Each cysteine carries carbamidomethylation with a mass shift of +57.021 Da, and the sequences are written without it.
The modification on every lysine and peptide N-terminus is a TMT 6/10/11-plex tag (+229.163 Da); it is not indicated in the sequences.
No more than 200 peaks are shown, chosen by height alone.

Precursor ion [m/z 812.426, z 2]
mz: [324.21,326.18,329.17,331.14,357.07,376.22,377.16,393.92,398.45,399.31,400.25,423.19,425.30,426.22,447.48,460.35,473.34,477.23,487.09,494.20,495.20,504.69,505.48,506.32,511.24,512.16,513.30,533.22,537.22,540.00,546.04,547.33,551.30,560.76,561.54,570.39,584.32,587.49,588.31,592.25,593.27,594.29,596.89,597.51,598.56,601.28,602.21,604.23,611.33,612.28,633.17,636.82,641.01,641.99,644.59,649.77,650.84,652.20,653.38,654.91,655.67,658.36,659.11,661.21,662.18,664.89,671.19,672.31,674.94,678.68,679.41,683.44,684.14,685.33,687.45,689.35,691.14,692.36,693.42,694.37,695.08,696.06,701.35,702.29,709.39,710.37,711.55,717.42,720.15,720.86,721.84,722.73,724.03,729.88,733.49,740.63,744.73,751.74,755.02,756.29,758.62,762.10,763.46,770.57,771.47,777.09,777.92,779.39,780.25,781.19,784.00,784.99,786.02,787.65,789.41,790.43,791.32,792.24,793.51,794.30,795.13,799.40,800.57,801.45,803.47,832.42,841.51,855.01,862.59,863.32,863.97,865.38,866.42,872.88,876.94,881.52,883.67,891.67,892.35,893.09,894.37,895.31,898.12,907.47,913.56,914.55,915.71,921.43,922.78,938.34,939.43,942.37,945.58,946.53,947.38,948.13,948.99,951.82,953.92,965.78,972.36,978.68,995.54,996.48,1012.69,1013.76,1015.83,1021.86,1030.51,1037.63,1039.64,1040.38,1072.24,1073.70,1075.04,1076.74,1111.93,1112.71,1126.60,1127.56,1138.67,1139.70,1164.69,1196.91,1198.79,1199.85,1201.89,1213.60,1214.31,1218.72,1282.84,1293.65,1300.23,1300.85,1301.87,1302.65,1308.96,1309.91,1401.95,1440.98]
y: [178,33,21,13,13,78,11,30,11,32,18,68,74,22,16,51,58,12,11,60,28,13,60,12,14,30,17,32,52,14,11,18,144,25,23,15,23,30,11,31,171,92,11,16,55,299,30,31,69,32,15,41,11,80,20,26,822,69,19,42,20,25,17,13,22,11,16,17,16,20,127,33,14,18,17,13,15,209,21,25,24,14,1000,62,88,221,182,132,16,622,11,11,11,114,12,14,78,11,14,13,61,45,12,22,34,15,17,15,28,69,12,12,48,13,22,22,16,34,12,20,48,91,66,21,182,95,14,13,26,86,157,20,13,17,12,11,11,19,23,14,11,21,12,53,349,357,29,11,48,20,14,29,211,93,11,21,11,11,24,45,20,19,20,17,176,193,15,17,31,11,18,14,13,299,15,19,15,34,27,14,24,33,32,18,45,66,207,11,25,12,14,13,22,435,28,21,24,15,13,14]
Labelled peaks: y3 at 324.21, y4 at 423.19, y5 at 551.30, y6 at 679.41, y8 at 907.47, y11 at 1164.69, b2 at 460.35, b5 at 717.42, b6 at 832.42, b7 at 945.58, b8 at 1073.70, b10 at 1300.85, prec-18(2+) at 803.47, b7 M+1 at 946.53, b10 M+1 at 1301.87
Ranking:
1. TESGLDLQQVTGF (confidence 0.99)
Molecular formula: C68[13C]4H115N16[15N]O25 | Calculated monoisotopic mass: 1622.8355 Da | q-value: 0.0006 | Source protein: DNA-directed RNA polymerase (PAPYR_13496, A0ABQ8U6H2) | Residues: 95-107 | Protein's organism: Paratrimastix pyriformis | Specificity: one end was not made by the enzyme

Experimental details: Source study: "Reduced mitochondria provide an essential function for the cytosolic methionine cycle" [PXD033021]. Taxon: Paratrimastix pyriformis. Recorded for this sample: material: cells; tmt channels: differential centrifugation subcellular fractions (LOPIT). Enzyme: trypsin. The instrument in this experiment was Orbitrap Fusion; ions were fragmented by CID. Fragments were measured at unit resolution, so match them within 0.5 m/z.